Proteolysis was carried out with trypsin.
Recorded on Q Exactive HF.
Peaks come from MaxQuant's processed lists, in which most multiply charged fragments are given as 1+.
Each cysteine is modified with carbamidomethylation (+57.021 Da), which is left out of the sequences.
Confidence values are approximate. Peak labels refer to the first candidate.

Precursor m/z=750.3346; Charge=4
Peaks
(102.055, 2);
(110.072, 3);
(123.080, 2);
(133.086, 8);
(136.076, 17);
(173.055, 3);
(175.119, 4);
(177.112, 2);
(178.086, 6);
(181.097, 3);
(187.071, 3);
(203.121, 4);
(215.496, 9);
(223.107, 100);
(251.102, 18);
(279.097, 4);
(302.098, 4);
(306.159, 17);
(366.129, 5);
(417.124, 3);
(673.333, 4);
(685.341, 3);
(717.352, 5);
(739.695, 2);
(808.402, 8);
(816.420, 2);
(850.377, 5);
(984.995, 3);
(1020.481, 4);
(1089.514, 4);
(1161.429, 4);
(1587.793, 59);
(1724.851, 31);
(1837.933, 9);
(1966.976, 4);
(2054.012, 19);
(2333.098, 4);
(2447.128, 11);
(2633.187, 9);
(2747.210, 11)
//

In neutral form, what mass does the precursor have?
The value is 2997.309 Da, the product of (m/z − 1.00728) and 4.

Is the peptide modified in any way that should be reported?
No, nothing to report.

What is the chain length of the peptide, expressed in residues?
Residue count: 25.

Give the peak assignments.
175.119 = y1 +R, 306.159 = y2 +M, 808.402 = y6, 1020.481 = y8 +PD, 1587.793 = y13, 1724.851 = y14 +H, 1837.933 = y15 +L, 1966.976 = y16 +E, 2054.012 = y17 +S, 685.341 = y17^3, 739.695 = y18^3 +Y, 2447.128 = y20 +DD, 2633.187 = y22 +GE, 251.102 = b2 +SY, 366.129 = b3 +D, 223.107 = a2, 173.055 = internal-DG, 187.071 = internal-GE, 279.097 = internal-YD, 302.098 = internal-DGE, 417.124 = internal-DGED, 102.055 = Imm-E, 110.072 = Imm-H, 136.076 = Imm-Y

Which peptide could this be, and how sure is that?
SYDGEDDYSELHPNISRPDIYPEMR
Match confidence: high
Close rivals: none close